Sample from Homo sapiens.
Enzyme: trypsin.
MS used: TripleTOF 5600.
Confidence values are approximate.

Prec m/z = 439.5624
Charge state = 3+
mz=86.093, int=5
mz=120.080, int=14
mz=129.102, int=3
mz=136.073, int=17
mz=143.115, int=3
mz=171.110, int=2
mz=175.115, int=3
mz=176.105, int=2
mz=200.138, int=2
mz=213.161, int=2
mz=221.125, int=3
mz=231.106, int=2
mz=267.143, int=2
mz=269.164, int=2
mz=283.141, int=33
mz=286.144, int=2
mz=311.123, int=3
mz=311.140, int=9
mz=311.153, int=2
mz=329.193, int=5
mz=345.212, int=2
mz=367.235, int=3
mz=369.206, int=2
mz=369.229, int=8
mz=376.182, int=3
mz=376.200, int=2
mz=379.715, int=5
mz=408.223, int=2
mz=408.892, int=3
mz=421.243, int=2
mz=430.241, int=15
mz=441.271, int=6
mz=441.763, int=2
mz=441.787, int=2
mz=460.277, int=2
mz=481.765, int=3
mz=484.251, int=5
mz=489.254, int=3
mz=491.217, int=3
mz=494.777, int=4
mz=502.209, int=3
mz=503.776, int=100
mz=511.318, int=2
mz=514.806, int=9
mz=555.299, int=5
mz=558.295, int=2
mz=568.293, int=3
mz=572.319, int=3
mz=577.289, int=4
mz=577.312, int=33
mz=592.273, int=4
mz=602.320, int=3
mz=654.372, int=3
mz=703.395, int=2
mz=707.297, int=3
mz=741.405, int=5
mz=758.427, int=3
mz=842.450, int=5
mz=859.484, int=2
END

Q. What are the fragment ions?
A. 329.193 [y3 +PGR]; 572.319 [y5 +SR]; 758.427 [y7 +SV]; 379.715 [y7²⁺]; 859.484 [y8 +T]; 430.241 [y8²⁺]; 503.776 [y9²⁺ +F]; 577.312 [y10²⁺ +F]; 311.140 [b2 +YF]; 555.299 [y5-NH3]; 654.372 [y6-NH3]; 741.405 [y7-NH3]; 842.450 [y8-NH3]; 421.243 [y8-H2O²⁺]; 494.777 [y9-H2O²⁺]; 568.293 [y10-H2O²⁺]; 283.141 [a2]; 120.080 [imm F]; 136.073 [imm Y]

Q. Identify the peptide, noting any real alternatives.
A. YFFTSVSRPGR 99%

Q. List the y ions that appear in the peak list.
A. y3, y5, y7, y8, y9 and y10.

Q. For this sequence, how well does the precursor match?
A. Error in ppm: -1.5 (calculated m/z 439.5630).

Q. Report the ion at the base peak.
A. The peak at m/z 503.776 belongs to y9²⁺, i.e. the last 9 residues (FTSVSRPGR), charge 2+.

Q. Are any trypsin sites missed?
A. Missed sites: 0.